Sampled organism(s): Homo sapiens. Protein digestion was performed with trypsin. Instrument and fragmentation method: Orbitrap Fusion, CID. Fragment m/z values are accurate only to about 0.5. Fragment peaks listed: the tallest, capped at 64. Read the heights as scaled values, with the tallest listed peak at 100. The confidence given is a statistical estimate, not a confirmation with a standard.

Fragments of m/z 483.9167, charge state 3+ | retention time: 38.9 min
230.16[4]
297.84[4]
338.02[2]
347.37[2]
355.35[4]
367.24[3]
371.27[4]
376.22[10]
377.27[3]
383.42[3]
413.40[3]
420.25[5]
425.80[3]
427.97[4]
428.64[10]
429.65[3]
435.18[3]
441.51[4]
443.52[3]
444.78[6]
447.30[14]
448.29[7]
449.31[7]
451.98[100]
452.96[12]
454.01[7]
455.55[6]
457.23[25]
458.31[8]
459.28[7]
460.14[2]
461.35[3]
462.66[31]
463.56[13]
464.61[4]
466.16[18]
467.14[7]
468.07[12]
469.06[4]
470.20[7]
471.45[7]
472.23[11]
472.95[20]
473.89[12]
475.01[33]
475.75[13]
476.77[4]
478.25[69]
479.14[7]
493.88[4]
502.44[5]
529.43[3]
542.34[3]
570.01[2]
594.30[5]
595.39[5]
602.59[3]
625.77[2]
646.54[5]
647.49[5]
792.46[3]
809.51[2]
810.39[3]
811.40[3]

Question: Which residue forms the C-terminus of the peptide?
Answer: Lysine [K].

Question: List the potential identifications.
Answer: {"[TMT6plex]-HNNNM[Oxidation]M[Oxidation]AK[TMT6plex]": 0.99}

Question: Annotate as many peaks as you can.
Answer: 367.24 b_1; 376.22 y_1; 377.27 y_1 13C; 428.64 b_5^2 or y_5^2; 447.30 y_2; 478.25 precursor-H2O^3; 594.30 y_3

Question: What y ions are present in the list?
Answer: y1, y2 and y3.